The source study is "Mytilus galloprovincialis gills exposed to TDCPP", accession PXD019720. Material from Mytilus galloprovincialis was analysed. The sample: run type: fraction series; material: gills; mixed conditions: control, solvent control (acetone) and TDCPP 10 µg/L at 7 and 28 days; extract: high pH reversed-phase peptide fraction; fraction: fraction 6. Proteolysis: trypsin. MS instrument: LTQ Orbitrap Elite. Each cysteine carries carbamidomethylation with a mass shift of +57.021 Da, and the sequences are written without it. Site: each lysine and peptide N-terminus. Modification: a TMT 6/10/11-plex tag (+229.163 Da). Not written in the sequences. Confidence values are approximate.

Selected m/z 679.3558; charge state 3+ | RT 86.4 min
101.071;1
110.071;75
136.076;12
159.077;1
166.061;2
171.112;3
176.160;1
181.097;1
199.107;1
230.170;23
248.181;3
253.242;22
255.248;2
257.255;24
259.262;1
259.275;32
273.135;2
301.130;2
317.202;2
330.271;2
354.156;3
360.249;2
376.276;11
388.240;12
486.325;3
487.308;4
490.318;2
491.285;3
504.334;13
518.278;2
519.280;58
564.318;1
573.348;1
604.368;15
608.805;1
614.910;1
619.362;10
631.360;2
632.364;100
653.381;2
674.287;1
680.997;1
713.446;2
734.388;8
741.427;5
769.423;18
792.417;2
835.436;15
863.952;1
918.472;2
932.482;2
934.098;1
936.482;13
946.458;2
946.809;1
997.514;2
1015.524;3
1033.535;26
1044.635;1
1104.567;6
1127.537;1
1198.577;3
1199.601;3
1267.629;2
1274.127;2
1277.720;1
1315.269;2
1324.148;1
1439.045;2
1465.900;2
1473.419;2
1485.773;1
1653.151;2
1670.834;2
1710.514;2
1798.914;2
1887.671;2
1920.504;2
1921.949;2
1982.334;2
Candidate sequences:
1. SAMIHYAPTTDDQK (confidence 0.99)
Modifications: only the fixed ones
Elemental formula: C83[13C]8H144N20[15N]2O28S
Matched intensity: 75%
Cleavages seen: 13 of 13
Taxon: Mytilus galloprovincialis
Neutral mass: 2035.046 Da
What each peak is:
- 632.364: b4
- 110.071: immonium H
- 519.280: b3
- 1033.535: y7
- 230.170: intact tag
- 769.423: b5
- 604.368: a4
- 835.436: y5
- 504.334: y2
- 936.482: y6
- 136.076: immonium Y
- 388.240: b2
- 376.276: y1
- 619.362: y3
- 734.388: y4
- 1104.567: y8
- 741.427: a5
- 487.308: y2-NH3
- 491.285: a3
- 171.112: PT-CO internal
- 486.325: y2-H2O
- 1015.524: y7-H2O
- 1267.629: y9
- 932.482: b6
- 918.472: y6-H2O
- 301.130: HY internal
- 273.135: HY-CO internal
- 317.202: b1
- 360.249: a2
- 199.107: PT internal
- 181.097: PT-H2O internal
- 101.071: immonium Q